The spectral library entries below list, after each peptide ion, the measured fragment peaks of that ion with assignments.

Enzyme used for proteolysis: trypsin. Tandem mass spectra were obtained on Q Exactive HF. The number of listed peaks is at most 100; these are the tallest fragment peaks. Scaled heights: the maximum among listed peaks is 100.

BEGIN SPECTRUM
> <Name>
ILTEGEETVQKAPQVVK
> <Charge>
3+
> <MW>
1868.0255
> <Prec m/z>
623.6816
Product m/z | Relative % | Ion
---: | ---: | ---:
1098.683 | 5 | 
1097.660 | 7 | y10
997.610 | 4 | 
996.618 | 8 | y9
984.550 | 5 | 
897.543 | 11 | y8
880.528 | 7 | y8-NH3
843.416 | 8 | 
776.414 | 4 | 
772.396 | 4 | 
769.489 | 13 | y7
706.889 | 7 | y13^2
657.353 | 5 | 
652.367 | 5 | 
643.347 | 5 | 
641.397 | 26 | y6
635.354 | 4 | 
629.245 | 6 | 
588.322 | 4 | 
584.302 | 4 | 
570.361 | 45 | y5
546.198 | 4 | 
529.284 | 4 | 
528.192 | 5 | 
430.214 | 4 | 
424.255 | 7 | internal PQVV
417.160 | 8 | internal TEGE
399.150 | 7 | 
396.225 | 6 | internal APQV
389.162 | 5 | 
369.180 | 8 | 
345.247 | 9 | y3
342.126 | 5 | 
341.183 | 8 | 
328.223 | 5 | b3
325.187 | 16 | internal PQV
316.114 | 10 | internal EGE
311.173 | 5 | 
302.838 | 5 | 
298.103 | 10 | internal EGE-H2O
288.119 | 12 | internal TEG
272.170 | 7 | 
270.108 | 6 | internal TEG-H2O
259.094 | 5 | 
257.160 | 7 | 
246.182 | 22 | y2
244.166 | 8 | 
244.129 | 4 | 
244.092 | 6 | 
243.138 | 5 | 
241.081 | 7 | 
240.134 | 12 | 
239.150 | 10 | 
231.098 | 27 | 
229.118 | 8 | 
228.135 | 6 | 
227.176 | 21 | b2
226.118 | 20 | 
223.106 | 5 | 
216.368 | 11 | 
215.139 | 9 | 
213.087 | 13 | 
203.103 | 36 | 
201.123 | 16 | 
199.180 | 71 | a2
199.108 | 5 | 
197.128 | 12 | 
195.113 | 6 | 
195.075 | 5 | 
187.144 | 13 | 
187.071 | 16 | 
186.124 | 9 | 
185.092 | 17 | 
183.149 | 5 | 
183.112 | 5 | 
175.118 | 15 | 
173.128 | 9 | y3^2
173.092 | 5 | 
169.133 | 5 | 
169.097 | 11 | 
169.060 | 5 | 
168.065 | 7 | 
167.081 | 5 | 
159.077 | 9 | 
157.133 | 4 | 
156.077 | 7 | 
155.117 | 6 | 
155.082 | 5 | 
147.113 | 32 | y1
143.118 | 5 | 
141.102 | 9 | 
141.065 | 7 | 
140.071 | 17 | 
136.076 | 21 | 
130.087 | 18 | y1-NH3
130.065 | 10 | 
130.049 | 6 | 
129.102 | 100 | y1-H2O
129.066 | 8 | 
120.081 | 15 | 
END SPECTRUM
Confidence: 0.99

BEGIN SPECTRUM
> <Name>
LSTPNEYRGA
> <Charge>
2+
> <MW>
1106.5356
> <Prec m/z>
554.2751
Product m/z | Relative % | Ion
---: | ---: | ---:
994.447 | 9 | y9
806.377 | 54 | y7
789.364 | 8 | y7-NH3
710.334 | 12 | 
709.321 | 30 | y6
692.297 | 9 | y6-NH3
595.293 | 20 | y5
545.271 | 9 | precursor-H2O^2
471.255 | 8 | 
466.240 | 27 | y4
364.202 | 7 | 
341.148 | 7 | internal PNE
332.120 | 6 | 
303.179 | 7 | y3
303.143 | 13 | 
302.841 | 7 | 
272.129 | 6 | 
255.146 | 8 | 
249.096 | 6 | 
235.119 | 7 | 
226.118 | 11 | 
221.103 | 7 | 
218.609 | 10 | 
212.103 | 23 | 
209.103 | 13 | 
201.123 | 13 | b2
195.074 | 6 | 
185.092 | 9 | 
183.149 | 8 | 
183.112 | 12 | b2-H2O
181.096 | 7 | 
175.119 | 35 | 
173.128 | 37 | a2
171.076 | 7 | 
169.134 | 10 | 
159.090 | 8 | 
158.092 | 14 | 
156.077 | 29 | 
155.118 | 11 | 
153.102 | 9 | 
147.113 | 13 | 
136.076 | 54 | immonium Y
130.086 | 8 | 
130.065 | 9 | 
129.102 | 100 | 
129.092 | 8 | 
127.087 | 10 | 
120.081 | 19 | 
END SPECTRUM
Confidence: 0.99